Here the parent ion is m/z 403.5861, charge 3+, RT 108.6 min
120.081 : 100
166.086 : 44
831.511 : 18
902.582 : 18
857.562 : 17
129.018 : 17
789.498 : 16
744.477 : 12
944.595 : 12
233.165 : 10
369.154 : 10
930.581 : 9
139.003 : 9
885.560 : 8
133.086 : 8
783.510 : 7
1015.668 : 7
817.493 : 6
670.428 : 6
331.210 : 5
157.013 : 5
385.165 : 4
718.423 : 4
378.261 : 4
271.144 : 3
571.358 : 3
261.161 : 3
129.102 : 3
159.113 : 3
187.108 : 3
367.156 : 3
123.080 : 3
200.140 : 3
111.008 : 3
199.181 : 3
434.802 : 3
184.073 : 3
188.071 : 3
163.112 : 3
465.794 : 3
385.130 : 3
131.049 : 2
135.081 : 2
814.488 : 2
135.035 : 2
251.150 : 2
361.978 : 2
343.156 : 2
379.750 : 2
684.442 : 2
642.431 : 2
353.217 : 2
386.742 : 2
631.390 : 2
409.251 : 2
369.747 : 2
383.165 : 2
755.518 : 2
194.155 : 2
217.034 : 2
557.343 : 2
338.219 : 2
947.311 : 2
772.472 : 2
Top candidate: VSKKNIFLLF
Confidence: 99%
Modifications: none
Chemical formula: C60H97N13O13
Monoisotopic mass: 1207.7329 Da
Bonds covered: 6 of 9
Organism: Homo sapiens
Order taken from the database: V1-S2, K3-N5
Ion assignments: 120.081 immonium F, 166.086 y1, 902.582 a8, 789.498 a7, 930.581 b8, 817.493 b7, 670.428 b6, 261.161 y2-H2O, 159.113 a2, 187.108 b2, 465.794 b8++, 642.431 a6, 409.251 b7++, 557.343 b5

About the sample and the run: The origin of the sample is Homo sapiens. Sample details: material: primary tumor tissue (colon); clinical group: colorectal adenocarcinoma; extract: HLA class I peptides (W6/32 immunoprecipitation). Peptides analyzed as is, no protease digest. Instrument = Orbitrap Ascend.